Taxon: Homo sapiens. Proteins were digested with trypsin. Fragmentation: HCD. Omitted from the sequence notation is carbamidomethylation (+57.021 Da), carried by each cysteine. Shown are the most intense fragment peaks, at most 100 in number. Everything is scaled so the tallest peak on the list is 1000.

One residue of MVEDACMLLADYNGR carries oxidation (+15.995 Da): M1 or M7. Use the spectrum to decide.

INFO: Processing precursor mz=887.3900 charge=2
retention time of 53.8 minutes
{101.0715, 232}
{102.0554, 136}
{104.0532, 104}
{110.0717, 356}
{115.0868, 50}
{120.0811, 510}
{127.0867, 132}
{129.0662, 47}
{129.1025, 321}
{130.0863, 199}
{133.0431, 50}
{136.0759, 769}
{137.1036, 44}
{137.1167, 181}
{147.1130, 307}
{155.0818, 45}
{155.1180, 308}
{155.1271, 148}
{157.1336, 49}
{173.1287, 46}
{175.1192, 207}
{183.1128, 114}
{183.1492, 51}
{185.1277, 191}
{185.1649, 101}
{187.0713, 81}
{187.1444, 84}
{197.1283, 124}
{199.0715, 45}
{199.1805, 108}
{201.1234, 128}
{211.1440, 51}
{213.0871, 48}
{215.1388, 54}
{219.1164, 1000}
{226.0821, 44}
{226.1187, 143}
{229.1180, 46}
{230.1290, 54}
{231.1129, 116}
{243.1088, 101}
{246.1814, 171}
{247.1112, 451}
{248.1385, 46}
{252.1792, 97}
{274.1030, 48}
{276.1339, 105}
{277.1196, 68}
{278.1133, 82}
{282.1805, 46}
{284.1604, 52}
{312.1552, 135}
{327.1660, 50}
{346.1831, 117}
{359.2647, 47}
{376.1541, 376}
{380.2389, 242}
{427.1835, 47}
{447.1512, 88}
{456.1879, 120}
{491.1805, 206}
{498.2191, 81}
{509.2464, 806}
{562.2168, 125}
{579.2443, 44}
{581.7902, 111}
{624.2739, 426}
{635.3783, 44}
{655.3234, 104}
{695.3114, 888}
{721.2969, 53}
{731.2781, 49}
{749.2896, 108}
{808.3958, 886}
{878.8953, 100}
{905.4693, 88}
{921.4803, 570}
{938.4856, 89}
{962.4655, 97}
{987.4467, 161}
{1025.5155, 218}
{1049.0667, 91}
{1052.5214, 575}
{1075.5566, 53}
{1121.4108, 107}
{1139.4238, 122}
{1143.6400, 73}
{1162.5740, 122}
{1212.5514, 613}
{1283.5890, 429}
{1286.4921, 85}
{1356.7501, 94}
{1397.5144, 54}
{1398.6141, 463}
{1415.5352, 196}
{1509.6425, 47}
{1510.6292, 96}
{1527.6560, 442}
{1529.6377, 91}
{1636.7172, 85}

The assignment to M1 agrees with y9 at 1052.5214, y10 at 1212.5514 and y12 at 1398.6141, while the assignment to M7 does not. M(ox)VEDACMLLADYNGR, modified at M1.

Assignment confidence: 0.90
Annotated peaks: immonium E (102.06), immonium M (104.05), immonium C(cam) (133.04), immonium Y (136.08), int LA-CO (157.13), y1 (175.12), b2-CH4SO (183.11), int LA (185.13), int DA (187.07), int VE-CO (201.12), a2 (219.12), int VE (229.12), b2 (247.11), int YN (278.11), b3-CH4SO (312.16), y3 (346.18), b3 (376.15), b4-CH4SO (427.18), b4 (491.18), b5-CH4SO (498.22), y4 (509.25), b5 (562.22), y5 (624.27), y6 (695.31), y7 (808.40), y8 (921.48), y9 (1052.52), y10 (1212.55), y11 (1283.59), y12 (1398.61), y13-H2O (1509.64), y13-NH3 (1510.63), y13 (1527.66)